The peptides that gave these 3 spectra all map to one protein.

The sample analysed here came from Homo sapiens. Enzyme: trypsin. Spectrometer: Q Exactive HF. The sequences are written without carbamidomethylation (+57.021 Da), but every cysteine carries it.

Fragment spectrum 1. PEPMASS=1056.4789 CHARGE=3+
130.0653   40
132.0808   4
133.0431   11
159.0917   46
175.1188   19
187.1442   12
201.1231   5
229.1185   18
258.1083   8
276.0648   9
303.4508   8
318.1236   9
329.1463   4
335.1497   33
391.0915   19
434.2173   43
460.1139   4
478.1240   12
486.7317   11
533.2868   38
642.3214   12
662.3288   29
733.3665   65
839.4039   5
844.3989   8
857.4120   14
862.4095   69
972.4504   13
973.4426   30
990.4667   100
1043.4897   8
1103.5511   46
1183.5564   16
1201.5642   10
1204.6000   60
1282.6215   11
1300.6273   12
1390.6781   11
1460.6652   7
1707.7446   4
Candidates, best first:
#1 VEIYHGGTWGTVCDDSWTIQEAEVVCR, probability 0.99
Interpreted peaks:
y8: 990.4667
y7: 862.4095
y6: 733.3665
y10: 1204.6000
y9: 1103.5511
imm(W): 159.0917
y3: 434.2173
y4: 533.2868
y2: 335.1497
y8-17: 973.4426
y5: 662.3288
internal CDD: 391.0915
y1: 175.1188
b2: 229.1185
b11-18: 1183.5564
b8: 857.4120
y8-18: 972.4504
b12: 1300.6273
b5: 642.3214
internal CDDS: 478.1240
y11: 1390.6781
imm(C(cam)): 133.0431
y8-18^2: 486.7317
b12-18: 1282.6215
b11: 1201.5642
y2-17: 318.1236
internal CD: 276.0648
b9: 1043.4897
internal QE: 258.1083
y7-18: 844.3989
b13: 1460.6652
b8-18: 839.4039
a2: 201.1231
internal QEA: 329.1463

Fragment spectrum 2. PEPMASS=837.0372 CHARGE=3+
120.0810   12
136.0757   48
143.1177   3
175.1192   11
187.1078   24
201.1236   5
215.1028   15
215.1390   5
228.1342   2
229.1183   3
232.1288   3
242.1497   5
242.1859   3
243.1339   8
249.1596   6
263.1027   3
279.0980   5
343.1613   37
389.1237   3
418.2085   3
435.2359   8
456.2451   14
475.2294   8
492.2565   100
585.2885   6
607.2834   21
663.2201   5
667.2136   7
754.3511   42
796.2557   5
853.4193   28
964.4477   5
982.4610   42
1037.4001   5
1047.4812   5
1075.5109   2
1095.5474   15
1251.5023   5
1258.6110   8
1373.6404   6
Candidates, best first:
#1 DVQLEGGCNYDYIEVFDGPYR, probability 0.99
Interpreted peaks:
y4: 492.2565
imm(Y): 136.0757
y8: 982.4610
y6: 754.3511
b3: 343.1613
y7: 853.4193
a2: 187.1078
y5: 607.2834
b2: 215.1028
y9: 1095.5474
b4: 456.2451
imm(F): 120.0810
y1: 175.1192
y10: 1258.6110
internal LE: 243.1339
y3: 435.2359
y4-17: 475.2294
y11: 1373.6404
b5: 585.2885
internal EV-28: 201.1236
y8-18: 964.4477
internal YD: 279.0980
internal QL: 242.1497
internal LE-28: 215.1390
b11: 1251.5023
y3-17: 418.2085
internal EV: 229.1183
internal FD: 263.1027
internal GGCN: 389.1237
internal VQ: 228.1342

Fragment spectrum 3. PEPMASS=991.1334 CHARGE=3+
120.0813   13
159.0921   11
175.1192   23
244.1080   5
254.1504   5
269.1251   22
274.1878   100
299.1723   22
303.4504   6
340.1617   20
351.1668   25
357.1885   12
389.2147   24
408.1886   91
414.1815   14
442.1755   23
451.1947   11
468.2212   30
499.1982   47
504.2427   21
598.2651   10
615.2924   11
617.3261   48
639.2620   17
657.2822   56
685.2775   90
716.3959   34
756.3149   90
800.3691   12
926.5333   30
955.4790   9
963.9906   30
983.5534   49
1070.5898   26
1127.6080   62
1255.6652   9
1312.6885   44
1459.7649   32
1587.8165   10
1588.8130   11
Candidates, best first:
#1 [Gln->pyro-Glu]-QLGCGWAMSAPGNAQFGQGSGPIVLDDVR, probability 0.99
Interpreted peaks:
y2: 274.1878
b6: 685.2775
b7: 756.3149
y11: 1127.6080
a6: 657.2822
y9: 983.5534
y5: 617.3261
b5: 499.1982
y13: 1312.6885
y6: 716.3959
y14: 1459.7649
y19^2: 963.9906
y8: 926.5333
internal PGNAQ: 468.2212
y10: 1070.5898
y3: 389.2147
y1: 175.1192
b4: 442.1755
internal PGN: 269.1251
y4: 504.2427
internal APGN: 340.1617
a4: 414.1815
imm(F): 120.0813
imm(W): 159.0921
y15 M+1: 1588.8130
internal PGNAQF: 615.2924
y15: 1587.8165
y12: 1255.6652
y19-17^2: 955.4790
a3: 254.1504
internal GW: 244.1080

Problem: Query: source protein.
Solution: Scavenger receptor cysteine-rich domain-containing protein DMBT1 (DMBT1, Q9UGM3).